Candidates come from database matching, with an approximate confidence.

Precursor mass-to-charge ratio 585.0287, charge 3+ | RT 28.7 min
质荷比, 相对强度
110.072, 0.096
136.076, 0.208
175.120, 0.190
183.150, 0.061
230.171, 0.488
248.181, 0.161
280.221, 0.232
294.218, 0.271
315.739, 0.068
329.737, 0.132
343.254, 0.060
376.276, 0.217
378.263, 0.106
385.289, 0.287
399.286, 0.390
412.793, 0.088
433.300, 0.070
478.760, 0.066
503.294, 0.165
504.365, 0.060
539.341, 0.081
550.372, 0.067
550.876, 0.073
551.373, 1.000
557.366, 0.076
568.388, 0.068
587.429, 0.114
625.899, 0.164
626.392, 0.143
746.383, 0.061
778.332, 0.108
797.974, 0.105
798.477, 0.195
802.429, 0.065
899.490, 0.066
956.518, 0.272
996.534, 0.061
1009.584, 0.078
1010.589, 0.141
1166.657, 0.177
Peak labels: 230.171: tag ion, 399.286: b3++, 956.518: y8, 294.218: b1++, 175.120: y1, 1166.657: y10, 503.294: y4, 625.899: b7++, 587.429: b1, 568.388: b6++, 478.760: y8++, 746.383: y6
Assignment: (+229.16)-K(+229.16)PIPLQDQTVR - 99%
Modified residues: a TMT 6/10/11-plex tag on the N-terminus and a TMT 6/10/11-plex tag on K1
Molecular formula: C73[13C]8H139N19[15N]2O21
Precursor error: -1.2 ppm
Explained intensity: 37%
Bond coverage: 6 of 10
Species: Rattus norvegicus
Precursor neutral mass: 1752.064 Da
Residues whose order the peaks leave open: P2-I3, P4-L5, Q8-V10

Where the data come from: Species sampled: Rattus norvegicus. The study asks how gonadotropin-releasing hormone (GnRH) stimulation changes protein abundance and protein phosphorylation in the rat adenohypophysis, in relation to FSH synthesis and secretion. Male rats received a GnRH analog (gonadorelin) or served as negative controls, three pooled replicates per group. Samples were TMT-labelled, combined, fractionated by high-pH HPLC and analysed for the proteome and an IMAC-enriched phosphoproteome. Sample conditions: material: adenohypophysis; multiplexed conditions: negative control and GnRH (gonadorelin) treated. The protein sample was treated with trypsin for digestion. Instrument used: Q Exactive HF. Fragmentation used: HCD.